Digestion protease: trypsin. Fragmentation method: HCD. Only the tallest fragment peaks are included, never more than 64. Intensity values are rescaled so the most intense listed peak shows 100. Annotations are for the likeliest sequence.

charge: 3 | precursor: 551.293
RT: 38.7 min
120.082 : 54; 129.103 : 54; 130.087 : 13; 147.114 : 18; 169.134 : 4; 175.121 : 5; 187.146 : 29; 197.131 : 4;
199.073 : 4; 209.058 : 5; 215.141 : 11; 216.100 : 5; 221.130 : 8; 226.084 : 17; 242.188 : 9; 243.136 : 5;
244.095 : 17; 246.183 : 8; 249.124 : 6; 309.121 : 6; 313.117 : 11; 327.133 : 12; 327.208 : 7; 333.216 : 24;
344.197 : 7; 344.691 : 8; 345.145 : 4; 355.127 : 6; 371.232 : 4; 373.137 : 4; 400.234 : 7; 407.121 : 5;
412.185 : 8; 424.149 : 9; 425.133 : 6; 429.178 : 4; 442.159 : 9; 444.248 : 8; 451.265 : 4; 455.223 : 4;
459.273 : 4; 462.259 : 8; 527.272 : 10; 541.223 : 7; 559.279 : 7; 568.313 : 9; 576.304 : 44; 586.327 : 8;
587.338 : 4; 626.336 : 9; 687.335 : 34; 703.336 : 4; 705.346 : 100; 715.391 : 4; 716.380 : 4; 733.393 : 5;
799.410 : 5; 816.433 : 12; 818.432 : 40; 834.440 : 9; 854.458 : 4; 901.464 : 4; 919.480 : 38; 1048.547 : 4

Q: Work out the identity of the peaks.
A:
147.114: y1
246.183: y2
333.216: y3
462.259: y4
576.304: y5
705.346: y6
818.432: y7
919.480: y8
242.188: b2
371.232: b3
586.327: b5
733.393: b6
834.440: b7
129.103: y1-H2O
130.087: y1-NH3
444.248: y4-H2O
559.279: y5-NH3
687.335: y6-H2O
901.464: y8-H2O
1048.547: y9-H2O
568.313: b5-H2O
816.433: b7-H2O
187.146: int. TI-CO
197.131: int. TI-H2O
215.141: int. TI
216.100: int. NT
221.130: int. TF-CO
226.084: int. EN-H2O
243.136: int. IE
244.095: int. EN
249.124: int. TF
327.133: int. ENT-H2O
345.145: int. ENT
355.127: int. ENE-H2O
373.137: int. ENE
120.082: imm(F)

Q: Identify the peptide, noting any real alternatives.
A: LKENTFTIENESVK
Est. probability: 0.99

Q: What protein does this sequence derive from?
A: Elongator complex protein 2 (ELP2, Q6IA86), residues 255 to 268.

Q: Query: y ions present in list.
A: y1, y2, y3, y4, y5, y6, y7 and y8.

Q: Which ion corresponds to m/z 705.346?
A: Peak m/z 705.346 -> y6: the last 6 residues (ENESVK), charge 1+.